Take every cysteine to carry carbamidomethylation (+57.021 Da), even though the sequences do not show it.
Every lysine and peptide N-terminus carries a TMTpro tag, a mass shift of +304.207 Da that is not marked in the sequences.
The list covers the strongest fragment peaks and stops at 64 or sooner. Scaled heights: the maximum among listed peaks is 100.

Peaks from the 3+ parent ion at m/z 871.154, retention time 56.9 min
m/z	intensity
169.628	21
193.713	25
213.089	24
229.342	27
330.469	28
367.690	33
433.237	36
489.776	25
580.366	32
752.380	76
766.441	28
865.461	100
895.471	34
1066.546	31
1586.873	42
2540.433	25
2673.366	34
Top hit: DSSSALLASILTPGVEADEK (0.90)
Mods: only the fixed ones
Theoretical neutral mass: 2610.4249 Da
Matched intensity: 43%
Cleavages seen: 5 of 19
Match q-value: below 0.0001
Protein: Pcdhgb7 protein (Pcdhgb7, Q6NXY6)
Position in protein: 784-803
Protein's organism: Mus musculus
Measured neutral mass: 2610.440 Da
Annotation: 580.366 is y2 | 752.380 is b5 | 766.441 is y4 | 865.461 is b6 | 895.471 is y5

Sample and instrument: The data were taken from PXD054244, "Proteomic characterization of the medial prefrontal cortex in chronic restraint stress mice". Sample: Mus musculus. Experimental condition: material: medial prefrontal cortex. Proteins were digested with trypsin. Spectra from Orbitrap Fusion Lumos.